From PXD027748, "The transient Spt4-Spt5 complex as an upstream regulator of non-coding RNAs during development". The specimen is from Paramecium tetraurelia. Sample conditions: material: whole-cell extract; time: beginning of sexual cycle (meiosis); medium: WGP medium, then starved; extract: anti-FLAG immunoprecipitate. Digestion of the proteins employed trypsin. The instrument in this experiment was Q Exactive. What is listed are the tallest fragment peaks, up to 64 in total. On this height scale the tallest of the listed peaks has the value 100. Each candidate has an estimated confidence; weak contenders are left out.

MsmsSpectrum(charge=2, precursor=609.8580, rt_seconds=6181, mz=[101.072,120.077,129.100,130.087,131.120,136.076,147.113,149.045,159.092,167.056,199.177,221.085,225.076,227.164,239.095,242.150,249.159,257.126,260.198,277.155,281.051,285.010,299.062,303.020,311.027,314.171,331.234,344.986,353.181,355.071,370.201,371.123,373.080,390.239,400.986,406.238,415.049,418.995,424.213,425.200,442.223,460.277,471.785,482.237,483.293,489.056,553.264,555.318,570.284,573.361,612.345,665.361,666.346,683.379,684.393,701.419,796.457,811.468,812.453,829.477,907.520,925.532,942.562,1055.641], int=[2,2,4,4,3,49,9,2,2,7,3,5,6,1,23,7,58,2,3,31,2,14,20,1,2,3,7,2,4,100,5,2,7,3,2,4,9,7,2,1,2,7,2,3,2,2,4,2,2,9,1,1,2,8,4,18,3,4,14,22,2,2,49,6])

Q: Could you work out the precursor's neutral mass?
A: In daltons, 1217.701, from (m/z − 1.00728) × 2.

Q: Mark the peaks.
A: a2 249.159, immonium Y 136.076, y8 942.562, b2 277.155, y7 829.477, y6 701.419, y7-NH3 812.453, y1 147.113, y5 573.361, int(LQ) 242.150, y3 331.234, y4 460.277, y9 1055.641, y1-NH3 130.087, y7-H2O^2 406.238, y7-H2O 811.468, y6-NH3 684.393, int(LEA) 314.171, y2 260.198, b3 390.239, immonium Q 101.072, int(QQ) 257.126, y8-NH3 925.532, int(LLQQ) 483.293, y8^2 471.785

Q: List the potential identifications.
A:
1. YLLQQLEAIK (confidence 0.99)

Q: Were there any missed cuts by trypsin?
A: None were missed.